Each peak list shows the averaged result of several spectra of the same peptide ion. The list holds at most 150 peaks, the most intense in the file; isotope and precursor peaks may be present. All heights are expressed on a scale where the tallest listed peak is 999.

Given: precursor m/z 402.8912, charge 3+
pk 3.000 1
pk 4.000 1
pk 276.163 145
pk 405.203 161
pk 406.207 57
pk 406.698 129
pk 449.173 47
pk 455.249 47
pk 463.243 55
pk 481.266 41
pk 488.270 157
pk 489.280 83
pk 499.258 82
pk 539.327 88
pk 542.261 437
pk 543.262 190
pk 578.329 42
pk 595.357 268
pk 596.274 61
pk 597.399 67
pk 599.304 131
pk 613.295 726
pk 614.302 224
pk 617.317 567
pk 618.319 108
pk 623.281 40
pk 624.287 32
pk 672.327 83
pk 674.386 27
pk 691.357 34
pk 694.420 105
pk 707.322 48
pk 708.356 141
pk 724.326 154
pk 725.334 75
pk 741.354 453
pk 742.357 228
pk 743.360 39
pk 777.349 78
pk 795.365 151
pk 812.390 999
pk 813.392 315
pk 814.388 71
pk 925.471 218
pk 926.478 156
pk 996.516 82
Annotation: 276.163 -> y2, 405.203 -> y3, 406.207 -> y3 isotope, 406.698 -> y7++, 463.243 -> y8++, 542.261 -> y4, 543.262 -> y4 isotope, 596.274 -> y5-NH3, 613.295 -> y5, 614.302 -> y5 isotope, 724.326 -> y6-NH3, 725.334 -> y6-NH3 isotope, 741.354 -> y6, 742.357 -> y6 isotope, 743.360 -> y6 2nd isotope, 795.365 -> y7-NH3, 812.390 -> y7, 813.392 -> y7 isotope, 814.388 -> y7 2nd isotope, 925.471 -> y8, 926.478 -> y8 isotope, 996.516 -> y9
Sequence: PLALAQAHETR (99%)
Modified residues: none
Formula: C52H87N17O16

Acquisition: Organism: Zea mays. Tandem mass spectra were obtained by CID.